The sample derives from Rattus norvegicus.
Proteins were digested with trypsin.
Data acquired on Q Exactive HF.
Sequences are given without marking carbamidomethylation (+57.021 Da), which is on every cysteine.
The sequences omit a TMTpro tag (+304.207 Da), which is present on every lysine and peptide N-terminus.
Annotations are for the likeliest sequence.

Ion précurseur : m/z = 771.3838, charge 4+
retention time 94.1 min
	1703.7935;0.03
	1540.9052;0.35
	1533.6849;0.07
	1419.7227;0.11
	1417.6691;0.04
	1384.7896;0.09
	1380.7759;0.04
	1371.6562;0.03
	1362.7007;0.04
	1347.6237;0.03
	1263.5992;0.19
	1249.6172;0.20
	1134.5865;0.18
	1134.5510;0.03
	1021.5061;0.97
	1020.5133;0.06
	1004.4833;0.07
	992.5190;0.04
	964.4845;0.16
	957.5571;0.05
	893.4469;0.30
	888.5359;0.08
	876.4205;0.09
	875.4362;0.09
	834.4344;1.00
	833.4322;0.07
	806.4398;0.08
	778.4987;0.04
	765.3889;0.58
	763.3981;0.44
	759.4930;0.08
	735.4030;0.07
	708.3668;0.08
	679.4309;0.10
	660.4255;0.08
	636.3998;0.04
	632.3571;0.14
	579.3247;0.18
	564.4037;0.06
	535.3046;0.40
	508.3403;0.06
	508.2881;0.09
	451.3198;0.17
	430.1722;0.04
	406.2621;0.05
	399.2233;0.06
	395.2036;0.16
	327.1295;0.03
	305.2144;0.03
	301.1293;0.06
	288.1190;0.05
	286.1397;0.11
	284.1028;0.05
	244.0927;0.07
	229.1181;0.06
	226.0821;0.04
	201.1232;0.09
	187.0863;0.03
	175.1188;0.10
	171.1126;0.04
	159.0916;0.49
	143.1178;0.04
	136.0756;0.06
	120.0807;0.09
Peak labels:
175.12: y1 +R
395.20: y3 +GY
508.29: y4 +L
579.32: y5 +A
708.37: y6 +E
765.39: y7 +G
893.45: y8 +Q
964.48: y9 +A
1021.51: y10 +G
1134.59: y11 +I
1249.62: y12 +D
1362.70: y13 +L
1419.72: y14 +G
406.26: b1 +T
535.30: b2 +E
632.36: b3 +P
763.40: b4 +M
834.43: b5 +A
1020.51: b6 +W
1134.55: b7 +N
1263.60: b8 +E
875.44: y8-H2O
876.42: y8-NH3
1004.48: y10-NH3
1347.62: b9-NH3
1417.67: b10-H2O
1533.68: b11-NH3
1703.79: b13-NH3
735.40: a4
806.44: a5
992.52: a6
143.12: internal LG-CO
171.11: internal LG
201.12: internal DL-CO
226.08: internal NE-H2O
229.12: internal DL
244.09: internal NE
286.14: internal DLG
288.12: internal TAD
301.13: internal WN
399.22: internal DLGL
430.17: internal WNE
136.08: Y immonium
159.09: W immonium
305.21: tag ion
Possible identities:
- TEPMAWNETADLGLDIGAQGEALGYR (prob. 0.99)
Modifications: only the fixed ones | Share of listed intensity explained: 83% | Neutral mass: 3081.506 Da | Order not fixed by the main ion series: T9-L12, G24-Y25
Looks chimeric with: LELVESLDSDEVDLK, charge 3, m/z 771.43; its peaks: y1 451.32, y2 564.40, b3 660.43, y3 679.43, b4 759.49, y4 778.50, b5 888.54